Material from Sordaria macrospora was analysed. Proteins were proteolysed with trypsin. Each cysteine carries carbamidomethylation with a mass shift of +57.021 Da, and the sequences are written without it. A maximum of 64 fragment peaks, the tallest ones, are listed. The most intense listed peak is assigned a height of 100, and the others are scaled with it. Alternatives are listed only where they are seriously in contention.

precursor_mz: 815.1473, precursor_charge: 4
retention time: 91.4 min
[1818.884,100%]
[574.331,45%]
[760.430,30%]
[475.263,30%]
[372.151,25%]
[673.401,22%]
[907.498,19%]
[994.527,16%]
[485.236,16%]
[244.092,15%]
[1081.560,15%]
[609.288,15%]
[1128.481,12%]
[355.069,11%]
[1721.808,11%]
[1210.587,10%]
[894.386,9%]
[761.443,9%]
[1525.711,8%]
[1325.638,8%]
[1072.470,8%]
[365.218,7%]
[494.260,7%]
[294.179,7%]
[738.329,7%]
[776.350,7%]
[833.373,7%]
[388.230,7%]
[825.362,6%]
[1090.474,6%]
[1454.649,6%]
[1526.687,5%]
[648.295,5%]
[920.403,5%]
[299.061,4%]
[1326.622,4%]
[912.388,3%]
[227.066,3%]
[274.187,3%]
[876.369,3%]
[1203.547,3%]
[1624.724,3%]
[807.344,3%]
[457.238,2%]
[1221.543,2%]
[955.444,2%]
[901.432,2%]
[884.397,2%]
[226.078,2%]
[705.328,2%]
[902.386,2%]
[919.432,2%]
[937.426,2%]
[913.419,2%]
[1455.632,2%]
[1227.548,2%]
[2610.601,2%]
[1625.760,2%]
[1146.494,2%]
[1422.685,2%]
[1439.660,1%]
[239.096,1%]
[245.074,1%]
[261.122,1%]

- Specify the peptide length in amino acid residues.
  It has 31 residues.

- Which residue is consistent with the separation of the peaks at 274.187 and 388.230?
  Gap of 114.043 observed, consistent with residue mass 114.043 for asparagine (N).

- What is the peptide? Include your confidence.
  #1 DQQIYGAGSTSIFAPPVAEDESSFSVVSNVR (0.99)

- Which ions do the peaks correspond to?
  [(274.187, "y(2) +VR"), (388.230, "y(3) +N"), (475.263, "y(4) +S"), (574.331, "y(5) +V"), (673.401, "y(6) +V"), (760.430, "y(7) +S"), (907.498, "y(8) +F"), (994.527, "y(9) +S"), (1081.560, "y(10) +S"), (1210.587, "y(11) +E"), (1325.638, "y(12) +D"), (1454.649, "y(13) +E"), (1525.711, "y(14) +A"), (1721.808, "y(16) +PV"), (1818.884, "y(17) +P"), (244.092, "b(2) +DQ"), (372.151, "b(3) +Q"), (485.236, "b(4) +I"), (648.295, "b(5) +Y"), (705.328, "b(6) +G"), (776.350, "b(7) +A"), (833.373, "b(8) +G"), (920.403, "b(9) +S"), (1439.660, "b(14)"), (901.432, "y(17)-NH3 2+"), (227.066, "b(2)-NH3"), (902.386, "b(9)-H2O"), (1090.474, "b(11)-H2O"), (1203.547, "b(12)-H2O"), (457.238, "a(4)"), (245.074, "int ED"), (294.179, "int PPV"), (365.218, "int APPV"), (494.260, "int PPVAE"), (609.288, "int PPVAED")]

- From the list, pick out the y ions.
  y2, y3, y4, y5, y6, y7, y8, y9, y10, y11, y12, y13, y14, y16 and y17.

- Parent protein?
  Eukaryotic translation initiation factor 3 subunit D (SMACR_00329, A0A8S9A703), residues 78 to 108.

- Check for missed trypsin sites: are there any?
  None present.